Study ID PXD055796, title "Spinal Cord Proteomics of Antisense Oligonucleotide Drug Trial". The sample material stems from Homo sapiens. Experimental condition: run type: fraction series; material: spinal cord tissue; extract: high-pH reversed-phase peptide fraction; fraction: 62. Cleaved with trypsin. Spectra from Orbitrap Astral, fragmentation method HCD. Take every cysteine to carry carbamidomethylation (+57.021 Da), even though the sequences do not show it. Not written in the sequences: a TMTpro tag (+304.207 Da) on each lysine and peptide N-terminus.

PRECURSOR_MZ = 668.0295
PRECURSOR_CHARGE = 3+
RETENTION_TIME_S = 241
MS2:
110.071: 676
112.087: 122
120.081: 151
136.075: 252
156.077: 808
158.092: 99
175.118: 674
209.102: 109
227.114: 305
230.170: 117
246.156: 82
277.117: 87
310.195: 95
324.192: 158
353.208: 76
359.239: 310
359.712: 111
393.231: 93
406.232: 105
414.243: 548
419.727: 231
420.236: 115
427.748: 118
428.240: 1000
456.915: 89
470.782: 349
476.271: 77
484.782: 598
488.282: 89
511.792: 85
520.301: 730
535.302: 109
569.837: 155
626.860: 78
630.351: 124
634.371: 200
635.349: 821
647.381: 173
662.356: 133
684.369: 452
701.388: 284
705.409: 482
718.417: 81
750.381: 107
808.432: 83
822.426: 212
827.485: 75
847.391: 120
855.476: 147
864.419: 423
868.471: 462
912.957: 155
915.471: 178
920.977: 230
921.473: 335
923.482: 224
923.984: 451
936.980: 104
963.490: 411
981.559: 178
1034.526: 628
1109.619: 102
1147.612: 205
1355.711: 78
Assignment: RGEAHLAVNDFELAR
ID confidence: 0.99
Other contenders: none
Modified residues: only the fixed ones
Monoisotopic mass: 2001.0717 Da
Precursor mass error: -2.5 ppm
Explained intensity: 61%
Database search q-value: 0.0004
Neutral mass: 2001.067 Da
Order not fixed by the main ion series: R1-E3
Matched peaks: {"y1": 175.118, "y2": 246.156, "y3": 359.239, "y4": 488.282, "y5": 635.349, "y6": 750.381, "y7": 864.419, "y8": 963.490, "y9": 1034.526, "y10": 1147.612, "y12": 1355.711, "b3": 647.381, "b3^2": 324.192, "b4": 718.417, "b4^2": 359.712, "b5": 855.476, "b5^2": 428.240, "b6^2": 484.782, "b7^2": 520.301, "b8^2": 569.837, "b9^2": 626.860, "b10^2": 684.369, "b12^2": 822.426, "y1-NH3": 158.092, "y7-NH3": 847.391, "b3-NH3": 630.351, "b4-NH3": 701.388, "b5-NH3^2": 419.727, "b6-NH3^2": 476.271, "b7-NH3^2": 511.792, "a5": 827.485, "precursor-NH3^3": 662.356, "AH internal": 209.102, "FE internal": 277.117, "immonium H": 110.071, "immonium R-NH3": 112.087, "immonium F": 120.081}